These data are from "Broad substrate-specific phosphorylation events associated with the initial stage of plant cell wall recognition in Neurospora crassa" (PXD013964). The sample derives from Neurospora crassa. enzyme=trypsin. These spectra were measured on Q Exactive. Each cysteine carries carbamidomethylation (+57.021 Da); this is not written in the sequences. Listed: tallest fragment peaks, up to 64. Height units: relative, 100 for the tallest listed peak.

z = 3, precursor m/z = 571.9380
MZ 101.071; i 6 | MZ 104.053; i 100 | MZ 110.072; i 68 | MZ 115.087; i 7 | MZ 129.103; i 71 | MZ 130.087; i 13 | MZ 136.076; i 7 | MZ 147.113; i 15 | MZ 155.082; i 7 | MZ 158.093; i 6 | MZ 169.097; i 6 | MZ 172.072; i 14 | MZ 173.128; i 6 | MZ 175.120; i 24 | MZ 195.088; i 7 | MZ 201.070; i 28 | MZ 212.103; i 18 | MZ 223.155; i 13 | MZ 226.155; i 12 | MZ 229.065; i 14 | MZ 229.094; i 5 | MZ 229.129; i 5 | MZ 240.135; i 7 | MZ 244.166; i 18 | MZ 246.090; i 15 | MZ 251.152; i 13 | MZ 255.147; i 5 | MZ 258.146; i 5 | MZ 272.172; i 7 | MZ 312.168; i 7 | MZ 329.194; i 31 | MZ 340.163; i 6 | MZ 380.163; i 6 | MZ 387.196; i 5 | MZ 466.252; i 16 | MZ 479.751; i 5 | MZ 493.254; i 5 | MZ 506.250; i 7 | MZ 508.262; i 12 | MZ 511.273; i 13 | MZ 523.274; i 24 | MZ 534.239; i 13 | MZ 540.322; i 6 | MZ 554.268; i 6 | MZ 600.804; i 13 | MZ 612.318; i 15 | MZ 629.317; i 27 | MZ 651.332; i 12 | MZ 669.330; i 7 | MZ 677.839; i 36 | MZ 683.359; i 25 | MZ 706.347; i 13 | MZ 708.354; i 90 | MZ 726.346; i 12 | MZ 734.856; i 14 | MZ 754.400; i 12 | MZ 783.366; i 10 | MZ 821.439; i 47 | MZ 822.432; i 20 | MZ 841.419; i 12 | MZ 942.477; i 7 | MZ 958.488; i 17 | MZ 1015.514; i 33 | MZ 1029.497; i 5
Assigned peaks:
- y1 +R, 175.120
- y2 +P, 272.172
- y3 +G, 329.194
- y4 +H, 466.252
- y5 +G, 523.274
- y6 +Q, 651.332
- y7 +G, 708.354
- y8 +L, 821.439
- y9 +H, 958.488
- y9^2, 479.751
- y10 +G, 1015.514
- y10^2, 508.262
- y12^2 +GQ, 600.804
- y13^2 +G, 629.317
- y14^2 +P, 677.839
- y15^2 +G, 706.347
- y16^2 +G, 734.856
- b2 +MN, 246.090
- y1-17, 158.093
- y2-17, 255.147
- y3-17, 312.168
- y5-17, 506.250
- y14-17^2, 669.330
- y16-17^2, 726.346
- y17-17^2, 783.366
- b2-17, 229.065
- internal GP, 155.082
- internal NG, 172.072
- internal GH, 195.088
- internal GGP, 212.103
- internal HL-28, 223.155
- internal NGG, 229.094
- internal HL, 251.152
- internal PGGQ, 340.163
- internal PGGQGH, 534.239
- imm. Q, 101.071
- imm. M, 104.053
- imm. H, 110.072
Proposed peptide: MNGGPGGQGHLGQGHGPR
How sure: 99%
Runners-up: n/a
Modifications: none
Chemical formula: C69H108N28O22S
Error: +0.5 ppm
Matched intensity: 70%
Cleavages seen: 15 of 17
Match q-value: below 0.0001
Neutral mass: 1712.792 Da
Order taken from the database: M1-N2, G7-Q8